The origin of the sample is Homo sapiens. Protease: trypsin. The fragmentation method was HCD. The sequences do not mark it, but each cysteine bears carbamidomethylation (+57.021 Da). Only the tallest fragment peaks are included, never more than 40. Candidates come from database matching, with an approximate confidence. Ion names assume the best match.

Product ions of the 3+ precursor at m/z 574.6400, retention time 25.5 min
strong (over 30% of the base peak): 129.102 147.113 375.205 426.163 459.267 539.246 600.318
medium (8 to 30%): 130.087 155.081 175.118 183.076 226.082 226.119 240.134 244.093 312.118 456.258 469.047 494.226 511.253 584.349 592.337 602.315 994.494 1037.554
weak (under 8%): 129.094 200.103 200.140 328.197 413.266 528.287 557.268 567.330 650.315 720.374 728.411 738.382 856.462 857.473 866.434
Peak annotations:
129.102  y1-H2O
130.087  y1-NH3
147.113  y1
155.081  a2
183.076  b2
200.103  AQ internal
200.140  KA internal
226.082  EN-H2O internal
226.119  PQ internal
244.093  EN internal
312.118  b3
328.197  KAQ internal
375.205  y3
426.163  b4
456.258  KAQQ internal
511.253  a5
528.287  y9(2+)
539.246  b5
592.337  y10(2+)
600.318  y5
650.315  b6-NH3
720.374  b7-H2O
728.411  y6
738.382  b7
856.462  y7
866.434  b8
994.494  b9
Best candidate: [-17.0265]-QAENIKAQQKPQPMK
Conf.: 0.99
PTMs: cyclisation to pyroglutamate on the N-terminus; Molecular formula: C74H124N22O23S; Calculated monoisotopic mass: 1720.8930 Da; Precursor error: +3.0 ppm; Backbone bonds with an ion: 11 of 14; Protein: Outer dynein arm-docking complex subunit 4 (ODAD4, Q96NG3); Residues the ladder does not order: Q1-A2, P11-Q12, P13-M14